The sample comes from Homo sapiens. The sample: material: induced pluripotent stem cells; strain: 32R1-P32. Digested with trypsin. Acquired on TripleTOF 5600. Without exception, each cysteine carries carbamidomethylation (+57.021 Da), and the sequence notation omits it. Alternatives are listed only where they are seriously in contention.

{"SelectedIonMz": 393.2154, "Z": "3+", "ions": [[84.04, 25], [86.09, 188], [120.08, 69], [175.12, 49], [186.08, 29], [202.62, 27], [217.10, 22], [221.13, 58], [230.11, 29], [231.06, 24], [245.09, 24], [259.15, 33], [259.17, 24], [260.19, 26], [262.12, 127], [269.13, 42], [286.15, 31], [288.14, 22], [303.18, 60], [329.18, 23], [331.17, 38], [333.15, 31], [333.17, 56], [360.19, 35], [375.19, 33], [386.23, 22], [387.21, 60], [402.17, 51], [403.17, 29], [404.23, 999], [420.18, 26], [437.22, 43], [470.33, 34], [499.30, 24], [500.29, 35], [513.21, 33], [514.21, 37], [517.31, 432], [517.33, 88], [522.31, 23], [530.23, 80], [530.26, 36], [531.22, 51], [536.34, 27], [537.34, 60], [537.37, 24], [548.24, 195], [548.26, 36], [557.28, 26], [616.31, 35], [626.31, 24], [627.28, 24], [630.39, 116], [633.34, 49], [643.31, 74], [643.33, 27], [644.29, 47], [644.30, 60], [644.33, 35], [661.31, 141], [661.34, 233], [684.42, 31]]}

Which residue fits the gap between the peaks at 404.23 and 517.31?
Observed 113.08, residue mass 113.08, matched to leucine or isoleucine (L/I).

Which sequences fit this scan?
1. FNASQLITQR, 0.99

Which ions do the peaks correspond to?
175.12 is y1 | 303.18 is y2 | 404.23 is y3 | 202.62 is y3++ | 517.31 is y4 | 259.15 is y4++ | 630.39 is y5 | 262.12 is b2 | 548.24 is b5 | 661.34 is b6 | 286.15 is y2-NH3 | 499.30 is y4-H2O | 500.29 is y4-NH3 | 245.09 is b2-NH3 | 402.17 is b4-H2O | 403.17 is b4-NH3 | 530.23 is b5-H2O | 531.22 is b5-NH3 | 643.31 is b6-H2O | 644.30 is b6-NH3 | 387.21 is prec-H2O+++ | 329.18 is int(SQL) | 86.09 is immonium L/I

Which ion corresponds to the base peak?
The m/z 404.23 peak is y3, meaning the last 3 residues (TQR), charge 1+.

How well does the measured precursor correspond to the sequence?
Using the theoretical m/z of 393.2157, one obtains an error of -0.6 ppm.

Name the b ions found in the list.
b2, b5 and b6.

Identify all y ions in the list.
y1, y2, y3, y4 and y5.